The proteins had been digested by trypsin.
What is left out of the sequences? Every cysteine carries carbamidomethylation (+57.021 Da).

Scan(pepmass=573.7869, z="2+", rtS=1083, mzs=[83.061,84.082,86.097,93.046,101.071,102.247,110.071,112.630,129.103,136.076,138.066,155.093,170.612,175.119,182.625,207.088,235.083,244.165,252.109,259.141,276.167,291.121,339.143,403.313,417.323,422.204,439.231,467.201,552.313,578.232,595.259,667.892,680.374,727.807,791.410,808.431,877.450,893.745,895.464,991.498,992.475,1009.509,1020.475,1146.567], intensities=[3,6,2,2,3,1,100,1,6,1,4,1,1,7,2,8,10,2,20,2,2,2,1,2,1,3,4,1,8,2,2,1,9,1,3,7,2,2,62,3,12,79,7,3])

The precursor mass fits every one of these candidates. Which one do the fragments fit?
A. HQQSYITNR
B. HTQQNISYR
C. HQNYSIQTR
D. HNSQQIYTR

D
Tally of matched b and y ions: 2 for A, 2 for B, 3 for C and 12 for D.

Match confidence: 99%
Annotated peaks: 86.097 (immonium L/I); 101.071 (immonium Q); 110.071 (immonium H); 136.076 (immonium Y); 175.119 (y1); 235.083 (b2-NH3); 252.109 (b2); 259.141 (y2-NH3); 276.167 (y2); 339.143 (b3); 422.204 (y3-NH3); 439.231 (y3); 467.201 (b4); 552.313 (y4); 578.232 (b5-NH3); 595.259 (b5); 680.374 (y5); 791.410 (y6-NH3); 808.431 (y6); 877.450 (y7-H2O); 895.464 (y7); 991.498 (y8-H2O); 992.475 (y8-NH3); 1009.509 (y8); 1146.567 (prec)